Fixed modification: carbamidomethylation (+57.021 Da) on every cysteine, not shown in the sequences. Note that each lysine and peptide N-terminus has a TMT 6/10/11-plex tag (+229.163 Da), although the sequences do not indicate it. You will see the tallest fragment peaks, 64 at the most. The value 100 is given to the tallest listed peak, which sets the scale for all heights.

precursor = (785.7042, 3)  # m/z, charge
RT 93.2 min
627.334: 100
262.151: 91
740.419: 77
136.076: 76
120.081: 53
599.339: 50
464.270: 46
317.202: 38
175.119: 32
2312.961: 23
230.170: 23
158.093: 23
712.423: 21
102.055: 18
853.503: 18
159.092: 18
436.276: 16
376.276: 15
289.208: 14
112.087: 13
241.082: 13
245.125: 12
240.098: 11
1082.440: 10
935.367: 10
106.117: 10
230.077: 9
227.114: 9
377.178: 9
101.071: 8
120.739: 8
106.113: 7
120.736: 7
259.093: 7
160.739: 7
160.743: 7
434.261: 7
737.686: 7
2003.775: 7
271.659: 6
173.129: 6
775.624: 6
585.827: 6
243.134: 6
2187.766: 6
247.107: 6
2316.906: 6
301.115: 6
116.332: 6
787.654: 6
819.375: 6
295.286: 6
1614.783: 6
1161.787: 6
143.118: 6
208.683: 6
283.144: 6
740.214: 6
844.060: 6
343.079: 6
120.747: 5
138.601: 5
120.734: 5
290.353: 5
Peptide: SFYIIEQYFGNEEEDSR
Chance of being right: 99%
PTMs: only the fixed ones
Theoretical neutral mass: 2354.0906 Da
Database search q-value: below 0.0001
Species: Drosophila melanogaster
Observed mass: 2354.091 Da
Fragment annotation: 101.07 -> imm. Q; 102.06 -> imm. E; 112.09 -> imm. R-NH3; 120.08 -> imm. F; 136.08 -> imm. Y; 158.09 -> y1-NH3; 175.12 -> y1; 230.17 -> cleaved tag; 241.08 -> internal EE-H2O; 243.13 -> internal IE; 245.13 -> y2-NH3; 259.09 -> internal EE; 262.15 -> y2; 289.21 -> a1; 301.12 -> internal GNE; 317.20 -> b1; 377.18 -> y3; 436.28 -> a2; 464.27 -> b2; 599.34 -> a3; 627.33 -> b3; 712.42 -> a4; 740.42 -> b4; 853.50 -> b5; 935.37 -> y8; 1082.44 -> y9

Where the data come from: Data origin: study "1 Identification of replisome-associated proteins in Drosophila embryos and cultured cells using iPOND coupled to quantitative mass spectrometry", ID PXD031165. Sample species: Drosophila melanogaster. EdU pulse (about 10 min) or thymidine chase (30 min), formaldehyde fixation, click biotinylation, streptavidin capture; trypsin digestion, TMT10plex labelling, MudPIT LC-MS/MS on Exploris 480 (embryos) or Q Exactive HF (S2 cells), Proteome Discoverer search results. Conditions of this sample: material: whole embryos; time: 3-5 h after egg laying (post-MZT); extract: iPOND streptavidin pull-down of EdU-labelled nascent chromatin; multiplexed conditions: EdU pulse and thymidine chase replicates. The protease used was trypsin. Acquired with HCD fragmentation.